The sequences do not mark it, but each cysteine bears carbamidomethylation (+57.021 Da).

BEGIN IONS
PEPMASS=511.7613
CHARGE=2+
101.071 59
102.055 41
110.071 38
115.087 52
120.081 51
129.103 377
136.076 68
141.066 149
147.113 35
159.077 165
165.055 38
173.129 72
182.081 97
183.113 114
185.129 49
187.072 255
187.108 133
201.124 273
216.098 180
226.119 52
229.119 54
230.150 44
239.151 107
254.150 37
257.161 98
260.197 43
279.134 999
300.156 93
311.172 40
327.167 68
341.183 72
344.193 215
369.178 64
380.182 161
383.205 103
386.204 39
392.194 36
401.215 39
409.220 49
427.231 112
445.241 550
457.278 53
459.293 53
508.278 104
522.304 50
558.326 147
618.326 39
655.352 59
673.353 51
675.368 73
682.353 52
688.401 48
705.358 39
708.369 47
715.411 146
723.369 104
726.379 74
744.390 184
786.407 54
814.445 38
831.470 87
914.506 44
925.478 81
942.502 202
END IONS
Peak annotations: 101.071 = Imm-Q, 136.076 = Imm-Y, 159.077 = a2, 182.081 = y1, 187.072 = b2, 279.134 = y2, 300.156 = b3, 344.193 = internal-SQK, 369.178 = b4-H2O, 380.182 = y3, 445.241 = internal-SQKT, 457.278 = internal-LSQK, 508.278 = y4, 618.326 = y5-H2O, 705.358 = y6-H2O, 723.369 = y6, 726.379 = b7-H2O, 744.390 = b7
Likeliest peptide: ADLSQKTPY, probability 0.99
Theoretical neutral mass: 1021.5080 Da
Precursor mass error: +0.0 ppm
Backbone bonds with an ion: 6 of 8
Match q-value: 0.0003
From protein: Peptidase M16 N-terminal domain-containing protein (ucr-2.3, Q9TZ33)
Order not shown by the fragments: A1-D2, S4-Q5

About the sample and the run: The analysed material came from Caenorhabditis elegans. Recorded for this sample: strain: syp-4::ha(ie29); gfp::cosa-1(meIs8); genotype: HA-tagged SYP-4, GFP-tagged COSA-1; material: meiotic nuclei from germline; time: young adult (48 hours after L1); medium: peptone-enriched nematode growth medium with E. coli OP50; treatment: bait: anti-HA antibody (SYP-4::HA); extract: anti-HA immunoprecipitation, in-gel digestion. Digested with chymotrypsin.